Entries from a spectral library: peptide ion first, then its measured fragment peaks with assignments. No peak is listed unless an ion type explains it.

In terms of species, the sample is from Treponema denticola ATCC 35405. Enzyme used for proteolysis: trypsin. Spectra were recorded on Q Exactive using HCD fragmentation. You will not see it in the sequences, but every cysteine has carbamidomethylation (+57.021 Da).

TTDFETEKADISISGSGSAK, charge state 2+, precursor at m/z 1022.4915
593.2894 100 [y7] | 318.1296 80 [b3] | 793.4055 79 [y9] | 1092.5540 72 [y12] | 129.1024 69 [y1-H2O] | 300.1195 51 [b3-H2O]
506.2577 48 [y6] | 1220.6505 43 [y13] | 906.4901 41 [y10] | 362.2036 36 [y4] | 130.0864 34 [y1-NH3] | 147.1129 32 [y1]
235.1080 30 [internal DF-CO] | 185.0922 30 [b2-H2O] | 203.1029 30 [b2] | 218.1501 29 [y2] | 706.3731 29 [y8] | 1450.7412 28 [y15]
1138.4899 26 [b10] | 449.2356 26 [y5] | 120.0809 26 [immonium F] | 437.2031 25 [a4] | 277.1185 24 [internal FE] | 1349.6949 23 [y14]
305.1820 23 [y3] | 263.1028 22 [internal DF] | 175.1074 19 [a2] | 465.1976 19 [b4] | 240.1346 18 [internal EK-H2O] | 576.2267 17 [b5-H2O]
392.1458 17 [internal DFE] | 447.1846 16 [b4-H2O] | 493.1922 14 [internal TDFE] | 360.1555 14 [internal FET-H2O] | 1579.7839 14 [y16] | 677.2800 14 [b6-H2O]
575.2794 13 [y7-H2O] | 213.0867 13 [internal ET-H2O] | 594.2463 12 [b5] | 231.0975 12 [internal ET] | 1074.5394 12 [y12-H2O] | 378.1664 11 [internal FET]
610.8284 11 [y13²⁺] | 1005.4465 10 [b9-H2O] | 863.9281 10 [y17²⁺] | 1003.5054 10 [y11-H2O] | 806.3170 10 [b7-H2O] | 249.1232 9 [internal FE-CO]
201.1238 9 [y2-NH3] | 1331.6831 9 [y14-H2O] | 775.3906 9 [y9-H2O] | 695.2844 8 [b6] | 200.1396 8 [y2-H2O] | 1004.4928 8 [y11-NH3]
364.1494 8 [internal TDF] | 1251.5798 8 [b11] | 145.0610 7 [internal SG] | 217.0815 7 [internal TD] | 1338.6001 7 [b12] | 1202.6476 7 [y13-H2O]
824.3300 7 [b7] | 344.1941 7 [y4-H2O] | 387.1888 6 [internal ADIS] | 1320.5927 6 [b12-H2O] | 725.8753 6 [y15²⁺] | 921.4424 6 [y18²⁺]
431.2286 6 [y5-H2O] | 258.1459 5 [internal EK] | 159.0769 5 [internal SA] | 888.4843 5 [y10-H2O] | 688.3651 5 [y8-H2O]
Conf.: 99%